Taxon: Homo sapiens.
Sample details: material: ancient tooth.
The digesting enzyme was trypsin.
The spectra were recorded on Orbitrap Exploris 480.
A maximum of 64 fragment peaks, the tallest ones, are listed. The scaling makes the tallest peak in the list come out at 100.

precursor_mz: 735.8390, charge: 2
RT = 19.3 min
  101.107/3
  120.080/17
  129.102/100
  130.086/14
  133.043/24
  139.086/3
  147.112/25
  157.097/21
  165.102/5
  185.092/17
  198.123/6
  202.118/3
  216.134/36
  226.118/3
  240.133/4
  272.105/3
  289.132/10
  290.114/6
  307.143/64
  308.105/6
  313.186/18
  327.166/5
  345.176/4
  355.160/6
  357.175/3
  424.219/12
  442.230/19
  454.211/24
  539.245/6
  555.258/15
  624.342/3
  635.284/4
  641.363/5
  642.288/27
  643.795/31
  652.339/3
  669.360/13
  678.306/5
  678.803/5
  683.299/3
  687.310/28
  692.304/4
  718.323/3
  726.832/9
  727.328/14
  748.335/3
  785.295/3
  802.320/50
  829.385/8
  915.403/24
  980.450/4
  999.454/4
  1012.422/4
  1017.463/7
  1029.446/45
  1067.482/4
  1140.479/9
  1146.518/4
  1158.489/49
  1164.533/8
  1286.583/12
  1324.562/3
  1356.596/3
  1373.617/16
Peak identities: y1 147.112, y2 307.143, y3 454.211, y4 555.258, y5 642.288, y6 802.320, y7 915.403, y8 1029.446, y9 1158.489, y10 1286.583, y10(2+) 643.795, y11 1373.617, y11(2+) 687.310, b2 185.092, b3 313.186, b4 442.230, b6 669.360, b7 829.385, b9 1017.463, b10 1164.533, b11 1324.562, y1-H2O 129.102, y1-NH3 130.086, y2-H2O 289.132, y2-NH3 290.114, y6-NH3 785.295, y8-NH3 1012.422, y9-H2O 1140.479, y10-NH3(2+) 635.284, y11-NH3 1356.596, y11-H2O(2+) 678.306, y11-NH3(2+) 678.803, b4-H2O 424.219, b5-NH3 539.245, b9-H2O 999.454, b10-H2O 1146.518, a2 157.097, a6 641.363, precursor-H2O(2+) 726.832, precursor-NH3(2+) 727.328, internal SK-H2O 198.123, internal SK 216.134, internal FC(+57.02) 308.105, internal SKE-H2O 327.166, internal SKE 345.176, internal ENL 357.175, imm. K 101.107, imm. F 120.080, imm. C(cam) 133.043
Putative peptide: PSKENLC(+57.02)STFC(+57.02)K
How sure: firm, 99%
Alternative assignments: none in contention
PTMs: carbamidomethylation on C7 and carbamidomethylation on C11 | Molecular formula: C61H99N17O21S2 | Mass error: -0.6 ppm | Share of listed intensity explained: 94% | From protein: Alpha-S2-casein (CSN1S2, P02663) | Location: 45-56 | Protein's organism: Bos taurus | Precursor neutral mass: 1469.663 Da | Cleavage: one end was not made by the enzyme | Order not fixed by the main ion series: none